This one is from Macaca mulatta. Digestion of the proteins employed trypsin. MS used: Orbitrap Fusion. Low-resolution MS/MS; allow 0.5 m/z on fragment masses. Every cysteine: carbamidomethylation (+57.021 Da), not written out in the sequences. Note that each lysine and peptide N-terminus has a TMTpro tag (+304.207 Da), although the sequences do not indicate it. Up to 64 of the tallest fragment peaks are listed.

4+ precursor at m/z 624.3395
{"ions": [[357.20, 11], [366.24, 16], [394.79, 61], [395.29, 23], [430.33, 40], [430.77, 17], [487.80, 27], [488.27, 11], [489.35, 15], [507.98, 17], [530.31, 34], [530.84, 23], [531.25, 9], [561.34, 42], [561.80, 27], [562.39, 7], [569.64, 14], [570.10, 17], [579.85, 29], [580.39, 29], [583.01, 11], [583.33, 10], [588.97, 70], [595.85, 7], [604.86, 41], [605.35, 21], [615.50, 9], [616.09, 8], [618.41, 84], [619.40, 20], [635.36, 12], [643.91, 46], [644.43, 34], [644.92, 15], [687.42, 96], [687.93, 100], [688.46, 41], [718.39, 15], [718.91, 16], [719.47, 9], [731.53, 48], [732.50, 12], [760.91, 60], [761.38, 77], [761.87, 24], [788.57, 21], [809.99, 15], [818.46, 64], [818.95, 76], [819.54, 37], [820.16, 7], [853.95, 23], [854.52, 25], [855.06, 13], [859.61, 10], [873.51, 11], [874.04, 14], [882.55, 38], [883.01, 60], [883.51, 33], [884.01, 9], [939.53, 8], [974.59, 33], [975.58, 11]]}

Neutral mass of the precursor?
2493.329 Da, i.e. (m/z − 1.00728) × 4.

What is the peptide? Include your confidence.
ALELGADFSQVPSVDHVLHR
Confidence: almost certain, 99%

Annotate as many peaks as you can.
y12^2+ 687.42
b3 618.41
y13^2+ 761.38
y16^3+ 588.97
y14^2+ 818.46
b4 731.53
y11^2+ 643.91
y16^2+ 882.55
b7 974.59
y10^2+ 579.85
y15^2+ 853.95
b5 788.57
b3 M+1 619.40
b11^2+ 718.39
b2 489.35
b4 M+1 732.50
b7 M+1 975.58
b6 859.61

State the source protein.
Prominin 2 (PROM2, A0A5F8ALX6), residues 316 to 335; number of other genes with the same peptide: 1.